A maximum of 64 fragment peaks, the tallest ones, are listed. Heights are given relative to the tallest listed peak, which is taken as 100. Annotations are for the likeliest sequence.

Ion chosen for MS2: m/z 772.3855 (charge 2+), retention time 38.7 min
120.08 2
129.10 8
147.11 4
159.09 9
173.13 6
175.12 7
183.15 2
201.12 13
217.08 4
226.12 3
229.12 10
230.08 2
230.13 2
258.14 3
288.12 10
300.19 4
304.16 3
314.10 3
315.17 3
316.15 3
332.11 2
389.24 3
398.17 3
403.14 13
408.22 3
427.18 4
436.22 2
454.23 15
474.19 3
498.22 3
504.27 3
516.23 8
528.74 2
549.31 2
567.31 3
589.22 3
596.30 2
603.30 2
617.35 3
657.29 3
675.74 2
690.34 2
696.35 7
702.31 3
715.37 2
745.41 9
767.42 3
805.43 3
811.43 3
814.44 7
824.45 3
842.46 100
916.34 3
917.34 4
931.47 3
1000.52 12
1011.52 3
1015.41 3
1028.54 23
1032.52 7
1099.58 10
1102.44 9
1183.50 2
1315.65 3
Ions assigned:
147.11,y1 +K
389.24,y3 +IE
504.27,y4 +D
617.35,y5 +L
745.41,y7 +GA
842.46,y8 +P
1028.54,y9 +W
1099.58,y10 +A
1315.65,y12 +SE
229.12,b2 +LD
316.15,b3 +S
516.23,b5 +EA
702.31,b6 +W
129.10,y1-H2O
258.14,y2-H2O
824.45,y8-H2O
1011.52,y9-NH3
427.18,b4-H2O
498.22,b5-H2O
201.12,a2
217.08,internal SE
226.12,internal PGA
288.12,internal SEA
314.10,internal DSE-H2O
332.11,internal DSE
454.23,internal PGALD
474.19,internal SEAW
567.31,internal PGALDI
159.09,imm W
Peptide call: LDSEAWPGALDIEK, probability 99%
Theoretical neutral mass: 1542.7566 Da
Mass error: -0.1 ppm
Intensity explained: 65%
Bonds covered: 10 of 13
Protein's organism: Homo sapiens

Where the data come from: Biological source: Homo sapiens. Experimental condition: run type: fraction series; strain: MHCC97H; material: cells; health: hepatocellular carcinoma; method: Q Exactive, data-dependent LC-MS/MS; fraction: fraction 1. Fragmentation | HCD.